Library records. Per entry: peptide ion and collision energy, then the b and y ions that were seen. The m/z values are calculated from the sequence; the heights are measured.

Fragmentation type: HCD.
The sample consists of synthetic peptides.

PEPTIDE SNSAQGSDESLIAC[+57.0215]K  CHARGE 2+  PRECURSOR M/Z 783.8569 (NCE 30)
147.11 13 y1+
202.08 53 b2+
289.11 34 b3+
307.14 45 y2+
360.15 14 b4+
378.18 92 y3+
488.21 7 b5+
491.26 34 y4+
545.23 3 b6+
604.35 11 y5+
639.80 4 y12++
691.38 23 y6+
820.42 12 y7+
935.45 20 y8+
1022.48 22 y9+
1079.50 100 y10+
1207.56 29 y11+
1278.60 21 y12+
1365.63 8 y13+

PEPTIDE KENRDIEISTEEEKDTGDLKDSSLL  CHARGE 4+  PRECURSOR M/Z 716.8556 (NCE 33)
132.10 87 y1+
245.19 29 y2+
258.14 8 b2+
322.16 35 b5++
378.70 15 b6++
443.22 100 b7++
499.77 54 b8++
517.26 17 y14+++
528.29 6 b4+
534.28 17 y5+
543.28 33 b9++
593.81 19 b10++
606.29 25 b15+++
643.32 23 b5+
646.34 8 y12++
658.33 29 b11++
662.37 15 y6+
697.32 19 b18+++
710.86 8 y13++
722.85 31 b12++
735.02 8 b19+++
741.37 12 y20+++
756.40 6 b6+
775.46 8 y7+
787.37 23 b13++
816.06 23 b21+++
839.90 6 y15++
845.07 12 b22+++
851.42 17 b14++
874.08 17 b23+++
885.44 52 b7+
908.93 8 b15++
933.94 23 y17++
947.50 15 y9+
959.46 8 b16++
990.49 6 y18++
998.53 23 b8+
1045.48 27 b18++
1048.55 10 y10+
1102.02 27 b19++
1111.55 8 y20++
1163.58 12 y11+

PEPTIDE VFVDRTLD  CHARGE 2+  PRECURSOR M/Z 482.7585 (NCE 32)
134.04 1 y1+
247.14 15 b2+
504.28 9 y4+
619.30 28 y5+
718.37 100 y6+
865.44 37 y7+

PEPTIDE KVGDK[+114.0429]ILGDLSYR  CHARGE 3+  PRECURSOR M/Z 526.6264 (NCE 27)
175.12 2 y1+
228.17 3 b2+
269.65 2 y4++
321.68 3 b5++
338.18 3 y2+
378.22 12 b6++
400.22 4 b4+
412.22 7 y7++
425.21 17 y3+
434.77 12 b7++
463.28 2 b8++
520.79 4 b9++
538.30 19 y4+
589.83 2 y9++
642.36 10 b5+
653.33 17 y5+
675.85 3 y11++
710.35 100 y6+
725.39 3 y12++
755.44 28 b6+
823.43 38 y7+
868.53 3 b7+
936.51 3 y8+
1040.57 2 b9+

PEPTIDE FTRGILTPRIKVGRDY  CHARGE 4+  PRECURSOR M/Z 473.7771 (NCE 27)
305.15 8 y5++
368.55 8 y9+++
395.23 8 b7++
402.23 4 y10+++
439.93 4 y11+++
461.63 4 b12+++
510.23 17 y4+
548.66 8 y14+++
552.32 100 y9++
571.01 8 b15+++
575.33 25 b5+
582.34 46 y15+++
602.84 50 y10++
609.30 4 y5+
642.40 17 b11++
659.39 25 y11++
688.41 12 b6+